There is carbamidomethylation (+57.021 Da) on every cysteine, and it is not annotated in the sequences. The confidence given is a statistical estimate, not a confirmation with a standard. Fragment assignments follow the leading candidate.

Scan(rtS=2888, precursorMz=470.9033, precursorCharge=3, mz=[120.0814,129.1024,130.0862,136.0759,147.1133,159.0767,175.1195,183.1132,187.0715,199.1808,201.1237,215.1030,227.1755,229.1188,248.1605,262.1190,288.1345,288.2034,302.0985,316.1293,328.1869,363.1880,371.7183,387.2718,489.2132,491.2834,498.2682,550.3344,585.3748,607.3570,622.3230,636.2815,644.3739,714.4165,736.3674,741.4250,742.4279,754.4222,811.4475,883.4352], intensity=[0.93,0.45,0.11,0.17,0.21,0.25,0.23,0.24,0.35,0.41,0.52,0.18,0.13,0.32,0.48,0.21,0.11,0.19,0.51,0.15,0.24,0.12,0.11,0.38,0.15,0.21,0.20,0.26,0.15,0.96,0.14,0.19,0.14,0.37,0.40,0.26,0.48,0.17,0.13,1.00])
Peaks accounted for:
  120.0814 Imm-F
  129.1024 y1-H2O
  130.0862 y1-NH3
  147.1133 y1
  201.1237 a2
  229.1188 b2
  248.1605 y2
  302.0985 int(DAD)
  363.1880 y3
  489.2132 int(NMKD)
  491.2834 y4
  622.3230 y5
  736.3674 y6
  883.4352 y7
Suggested sequence: LDADIFNMKDTK
Assignment confidence: 99%
Modifications: none
Share of listed intensity explained: 45%
Backbone bonds with an ion: 8 of 11
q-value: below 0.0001

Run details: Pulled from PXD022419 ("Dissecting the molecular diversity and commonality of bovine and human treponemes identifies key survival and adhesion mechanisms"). The sample: organism: Treponema phagedenis; material: cell pellet. The protease used was trypsin. The mass spectrometer was Q Exactive.